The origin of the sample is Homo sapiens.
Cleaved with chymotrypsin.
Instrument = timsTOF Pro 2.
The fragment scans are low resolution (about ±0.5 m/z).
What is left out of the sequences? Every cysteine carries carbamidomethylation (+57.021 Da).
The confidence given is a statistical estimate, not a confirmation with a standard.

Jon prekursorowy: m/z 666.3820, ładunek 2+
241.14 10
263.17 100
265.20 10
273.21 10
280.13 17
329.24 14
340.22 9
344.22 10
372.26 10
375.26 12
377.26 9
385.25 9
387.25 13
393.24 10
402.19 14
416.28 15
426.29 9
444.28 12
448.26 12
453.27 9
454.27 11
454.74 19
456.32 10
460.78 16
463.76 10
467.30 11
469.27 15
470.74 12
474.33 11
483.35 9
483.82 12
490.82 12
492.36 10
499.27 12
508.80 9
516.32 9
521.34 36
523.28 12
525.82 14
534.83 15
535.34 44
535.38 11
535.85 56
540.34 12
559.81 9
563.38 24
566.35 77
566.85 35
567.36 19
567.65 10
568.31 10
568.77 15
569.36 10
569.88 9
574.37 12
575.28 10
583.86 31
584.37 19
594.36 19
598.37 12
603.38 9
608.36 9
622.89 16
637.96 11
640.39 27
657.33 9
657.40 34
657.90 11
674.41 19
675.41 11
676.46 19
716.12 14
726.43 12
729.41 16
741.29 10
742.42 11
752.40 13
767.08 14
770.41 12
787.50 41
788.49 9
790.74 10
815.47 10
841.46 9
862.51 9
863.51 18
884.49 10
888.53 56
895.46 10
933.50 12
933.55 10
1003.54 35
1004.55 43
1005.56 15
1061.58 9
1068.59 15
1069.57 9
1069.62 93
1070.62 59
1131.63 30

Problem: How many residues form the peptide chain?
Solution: 12 amino acid residues.

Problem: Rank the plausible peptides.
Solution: SLKDTIARALPF 0.90

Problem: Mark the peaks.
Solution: y2 263.17 | y5 603.38 | y6 674.41 | y7 787.50 | y8 888.53 | y9 1003.54 | y10 1131.63 | y10++ 566.35 | b3 329.24 | b4 444.28 | b7 729.41 | b10 1069.62 | b10++ 535.34 | b11++ 583.86 | y7-NH3 770.41 | b4-H2O 426.29 | b6-H2O 640.39 | a4 416.28 | precursor-H2O++ 657.40 | y7 iso1 788.49 | b10 iso1 1070.62

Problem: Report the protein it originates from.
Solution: Phosphoglycerate mutase 2 (PGAM2, P15259), residues 155 to 166 (not unique: other genes encoding it, 1).

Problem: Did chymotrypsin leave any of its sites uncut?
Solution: Yes: after L2 (1 in all).

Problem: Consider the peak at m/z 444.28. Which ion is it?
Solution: The signal at m/z 444.28 is annotated b4: the first 4 residues (SLKD), charge 1+.

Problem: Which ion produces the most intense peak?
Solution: Assignment for m/z 263.17: y2, i.e. the last 2 residues (PF), charge 1+.